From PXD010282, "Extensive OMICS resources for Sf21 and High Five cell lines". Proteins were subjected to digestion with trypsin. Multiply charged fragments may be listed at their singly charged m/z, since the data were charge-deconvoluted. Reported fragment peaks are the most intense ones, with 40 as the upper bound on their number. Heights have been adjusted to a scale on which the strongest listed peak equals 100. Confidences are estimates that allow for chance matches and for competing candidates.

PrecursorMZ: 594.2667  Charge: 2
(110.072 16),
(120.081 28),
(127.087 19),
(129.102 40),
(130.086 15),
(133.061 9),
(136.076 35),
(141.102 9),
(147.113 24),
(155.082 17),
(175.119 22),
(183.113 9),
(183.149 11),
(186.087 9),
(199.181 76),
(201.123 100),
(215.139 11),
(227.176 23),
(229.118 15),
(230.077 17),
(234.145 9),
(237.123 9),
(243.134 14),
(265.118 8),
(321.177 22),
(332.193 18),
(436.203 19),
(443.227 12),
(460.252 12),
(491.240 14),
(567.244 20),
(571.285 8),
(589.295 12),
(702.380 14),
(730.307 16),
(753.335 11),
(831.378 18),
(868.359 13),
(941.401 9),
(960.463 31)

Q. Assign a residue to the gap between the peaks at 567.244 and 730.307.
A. The residue matching the gap of 163.063 is tyrosine (Y), residue mass 163.063.

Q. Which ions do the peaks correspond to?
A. 147.113: y(1) +K, 234.145: y(2) +S, 321.177: y(3) +S, 436.203: y(4) +D, 567.244: y(5) +M, 730.307: y(6) +Y, 229.118: b(2) +DL, 129.102: y(1)-H2O, 130.086: y(1)-NH3, 941.401: y(8)-H2O, 201.123: a(2), 136.076: immonium Y

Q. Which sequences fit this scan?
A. DLQTYMDSSK, secure